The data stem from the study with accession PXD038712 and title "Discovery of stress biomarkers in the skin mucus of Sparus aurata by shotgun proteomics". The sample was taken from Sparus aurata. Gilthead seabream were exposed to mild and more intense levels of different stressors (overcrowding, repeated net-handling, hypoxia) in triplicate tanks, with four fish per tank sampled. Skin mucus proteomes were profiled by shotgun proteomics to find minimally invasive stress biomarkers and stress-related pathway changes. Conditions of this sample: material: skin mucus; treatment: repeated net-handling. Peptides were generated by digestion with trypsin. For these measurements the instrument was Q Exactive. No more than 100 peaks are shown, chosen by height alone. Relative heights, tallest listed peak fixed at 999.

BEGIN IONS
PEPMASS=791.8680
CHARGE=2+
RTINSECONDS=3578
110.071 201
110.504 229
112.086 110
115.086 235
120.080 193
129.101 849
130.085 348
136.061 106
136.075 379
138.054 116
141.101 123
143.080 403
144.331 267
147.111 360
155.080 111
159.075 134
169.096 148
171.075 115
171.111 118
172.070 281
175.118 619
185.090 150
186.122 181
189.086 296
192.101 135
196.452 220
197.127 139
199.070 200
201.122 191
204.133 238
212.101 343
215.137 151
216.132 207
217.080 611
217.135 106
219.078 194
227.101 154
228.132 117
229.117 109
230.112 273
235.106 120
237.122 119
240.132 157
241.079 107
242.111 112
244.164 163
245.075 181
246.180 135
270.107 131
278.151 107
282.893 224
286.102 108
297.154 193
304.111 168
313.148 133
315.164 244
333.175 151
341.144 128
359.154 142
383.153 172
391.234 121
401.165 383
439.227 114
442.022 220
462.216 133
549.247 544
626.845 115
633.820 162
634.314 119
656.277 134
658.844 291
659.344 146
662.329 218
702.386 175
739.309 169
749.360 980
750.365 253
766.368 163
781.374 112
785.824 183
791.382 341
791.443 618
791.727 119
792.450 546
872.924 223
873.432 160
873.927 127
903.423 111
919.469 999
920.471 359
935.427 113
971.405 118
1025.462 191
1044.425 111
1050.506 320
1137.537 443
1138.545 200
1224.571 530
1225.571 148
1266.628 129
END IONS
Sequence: AASESSMGISLSEEGK (prob. 99%)
Precursor mass error: +1.4 ppm
Share of listed intensity explained: 40%
Cleavages seen: 13 of 15
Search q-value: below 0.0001
From protein: Nucleoprotein TPR (TPR, A0A671WMD6)
Position in protein: 1136-1151
Species: Sparus aurata
Order not fixed by the main ion series: G8-I9
Peak labels:
147.111: y1 +K
204.133: y2 +G
333.175: y3 +E
462.216: y4 +E
549.247: y5 +S
662.329: y6 +L
749.360: y7 +S
919.469: y9 +GI
1050.506: y10 +M
1137.537: y11 +S
1224.571: y12 +S
143.080: b2 +AA
230.112: b3 +S
359.154: b4 +E
129.101: y1-H2O
130.085: y1-NH3
186.122: y2-H2O
315.164: y3-H2O
212.101: b3-H2O
341.144: b4-H2O
115.086: a2
286.102: int SES-H2O
304.111: int SES
750.365: y7 M+1
920.471: y9 M+1
1138.545: y11 M+1
1225.571: y12 M+1